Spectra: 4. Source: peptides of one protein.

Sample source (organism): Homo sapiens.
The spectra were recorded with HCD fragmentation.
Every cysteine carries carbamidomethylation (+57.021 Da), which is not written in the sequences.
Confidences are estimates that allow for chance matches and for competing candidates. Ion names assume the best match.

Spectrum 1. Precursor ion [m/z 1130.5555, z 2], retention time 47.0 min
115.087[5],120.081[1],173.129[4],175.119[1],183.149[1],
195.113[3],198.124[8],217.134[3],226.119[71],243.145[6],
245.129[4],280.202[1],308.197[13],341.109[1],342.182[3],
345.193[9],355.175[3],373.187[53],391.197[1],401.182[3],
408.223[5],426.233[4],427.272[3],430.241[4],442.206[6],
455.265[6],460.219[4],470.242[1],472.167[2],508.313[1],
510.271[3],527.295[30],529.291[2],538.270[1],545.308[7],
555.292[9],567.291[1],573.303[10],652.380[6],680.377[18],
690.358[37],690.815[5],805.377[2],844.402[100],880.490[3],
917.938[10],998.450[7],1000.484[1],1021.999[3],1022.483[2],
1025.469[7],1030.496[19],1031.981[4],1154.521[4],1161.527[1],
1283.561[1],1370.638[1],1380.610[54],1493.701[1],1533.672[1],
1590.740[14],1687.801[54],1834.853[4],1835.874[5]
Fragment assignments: 120.081 Imm-F | 173.129 a_2 | 175.119 y_1 | 195.113 internal PP | 198.124 internal PQ-CO | 217.134 internal FP-CO | 226.119 internal PQ | 245.129 internal FP | 308.197 internal PPI | 342.182 internal FPP | 373.187 internal PQF | 408.223 b_4-H2O | 426.233 b_4 | 430.241 y_4 | 455.265 internal FPPI | 470.242 internal PQFP | 510.271 y_5-NH3 | 527.295 y_5 | 545.308 a_5 | 555.292 b_5-H2O | 567.291 internal PQFPP | 573.303 b_5 | 680.377 internal PQFPPI | 690.358 y_6 | 690.815 y_12^2 | 805.377 y_7 | 844.402 y_15^2 | 880.490 b_8 | 917.938 y_16^2 | 1025.469 y_9 | 1030.496 y_18^2 | 1154.521 y_10 | 1283.561 y_11 | 1380.610 y_12 | 1493.701 y_13 | 1590.740 y_14 | 1687.801 y_15 | 1834.853 y_16
Interpretation: SIPQFPPIPEEGYDYPPTGR 99%

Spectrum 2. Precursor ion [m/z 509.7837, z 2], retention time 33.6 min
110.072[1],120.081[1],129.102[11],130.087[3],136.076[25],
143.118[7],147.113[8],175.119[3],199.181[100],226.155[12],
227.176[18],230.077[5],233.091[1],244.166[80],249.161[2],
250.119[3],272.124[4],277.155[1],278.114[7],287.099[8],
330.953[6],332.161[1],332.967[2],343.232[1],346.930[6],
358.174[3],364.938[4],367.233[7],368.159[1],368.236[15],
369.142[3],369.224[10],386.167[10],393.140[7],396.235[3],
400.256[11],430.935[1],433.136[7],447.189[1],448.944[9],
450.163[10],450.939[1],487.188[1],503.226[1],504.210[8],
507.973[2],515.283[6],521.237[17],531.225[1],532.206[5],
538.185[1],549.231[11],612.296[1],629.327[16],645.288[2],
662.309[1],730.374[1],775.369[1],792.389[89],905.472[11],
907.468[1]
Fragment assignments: 129.102 y_1-H2O | 130.087 y_1-NH3 | 136.076 Imm-Y | 147.113 y_1 | 199.181 a_2 | 226.155 y_2-H2O | 227.176 b_2 | 230.077 internal ND | 244.166 y_2 | 249.161 internal IY-CO | 250.119 internal YN-CO | 272.124 internal DGV | 277.155 internal IY | 278.114 internal YN | 287.099 internal NDG | 343.232 y_3 | 386.167 internal NDGV | 393.140 internal YND | 400.256 y_4 | 450.163 internal YNDG | 515.283 y_5 | 612.296 y_6-NH3 | 629.327 y_6 | 775.369 y_7-NH3 | 792.389 y_7 | 905.472 y_8
Interpretation: LIYNDGVPK 99%

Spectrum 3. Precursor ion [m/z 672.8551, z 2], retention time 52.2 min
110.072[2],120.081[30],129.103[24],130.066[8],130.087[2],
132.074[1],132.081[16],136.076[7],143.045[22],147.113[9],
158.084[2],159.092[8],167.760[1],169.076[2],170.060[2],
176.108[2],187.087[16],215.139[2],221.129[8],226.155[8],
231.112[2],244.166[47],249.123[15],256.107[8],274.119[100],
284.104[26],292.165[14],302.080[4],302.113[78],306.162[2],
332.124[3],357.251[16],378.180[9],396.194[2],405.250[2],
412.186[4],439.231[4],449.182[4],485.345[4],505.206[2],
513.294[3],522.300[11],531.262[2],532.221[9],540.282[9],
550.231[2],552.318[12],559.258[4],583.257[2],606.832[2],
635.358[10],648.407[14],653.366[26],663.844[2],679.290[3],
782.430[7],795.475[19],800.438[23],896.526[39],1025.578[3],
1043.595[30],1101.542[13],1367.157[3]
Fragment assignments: 120.081 Imm-F | 129.103 y_1-H2O | 130.087 y_1-NH3 | 136.076 Imm-Y | 147.113 y_1 | 159.092 Imm-W | 221.129 internal FT-CO | 226.155 y_2-H2O | 231.112 internal FT-H2O | 244.166 y_2 | 249.123 internal FT | 274.119 a_2 | 284.104 b_2-H2O | 292.165 internal YK | 302.113 b_2 | 357.251 y_3 | 378.180 internal FTF-H2O | 396.194 internal FTF | 405.250 internal YKL | 412.186 internal TFY | 439.231 internal FYK | 449.182 b_3 | 485.345 y_4 | 513.294 y_8-H2O^2 | 522.300 y_8^2 | 532.221 b_4-H2O | 540.282 internal TFYK | 550.231 b_4 | 552.318 internal FYKL | 559.258 internal FTFY | 606.832 y_9-NH3^2 | 648.407 y_5 | 663.844 prec-H2O^2 | 679.290 b_5-H2O | 795.475 y_6 | 896.526 y_7 | 1025.578 y_8-H2O | 1043.595 y_8 | 1101.542 b_8
Interpretation: DWFTFYKLPK 99%

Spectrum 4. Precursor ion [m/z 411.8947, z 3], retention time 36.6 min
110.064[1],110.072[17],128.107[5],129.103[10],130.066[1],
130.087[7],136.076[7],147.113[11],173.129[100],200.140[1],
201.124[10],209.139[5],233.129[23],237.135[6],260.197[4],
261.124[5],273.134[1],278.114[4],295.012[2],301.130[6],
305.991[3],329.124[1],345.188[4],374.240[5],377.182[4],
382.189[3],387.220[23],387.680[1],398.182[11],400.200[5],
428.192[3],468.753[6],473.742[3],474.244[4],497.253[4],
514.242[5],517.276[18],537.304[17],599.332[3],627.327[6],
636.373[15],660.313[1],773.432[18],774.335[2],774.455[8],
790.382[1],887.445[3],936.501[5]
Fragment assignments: 110.072 Imm-H | 129.103 y_1-H2O | 130.087 y_1-NH3 | 136.076 Imm-Y | 147.113 y_1 | 173.129 a_2 | 201.124 b_2 | 209.139 internal HV-CO | 233.129 internal PY-CO | 237.135 internal HV | 260.197 y_2 | 261.124 internal PY | 273.134 internal YH-CO | 278.114 internal YN | 301.130 internal YH | 345.188 y_8^3 | 374.240 y_3 | 377.182 internal VYN | 387.220 y_6^2 | 398.182 internal PYH | 400.200 internal YHV | 468.753 y_7^2 | 497.253 internal PYHV | 514.242 internal HVYN | 517.276 y_8^2 | 537.304 y_4 | 636.373 y_5 | 660.313 internal PYHVY | 773.432 y_6 | 936.501 y_7
Interpretation: SLPYHVYNIK 99%

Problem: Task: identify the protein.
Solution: Deoxyribonuclease-2-beta (DNASE2B, Q8WZ79).

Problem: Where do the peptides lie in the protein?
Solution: DWFTFYKLPK (41-50), LIYNDGVPK (108-116), SIPQFPPIPEEGYDYPPTGR (144-163), SLPYHVYNIK (280-289).

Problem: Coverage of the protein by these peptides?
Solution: 49 of 361 residues, which is 14%.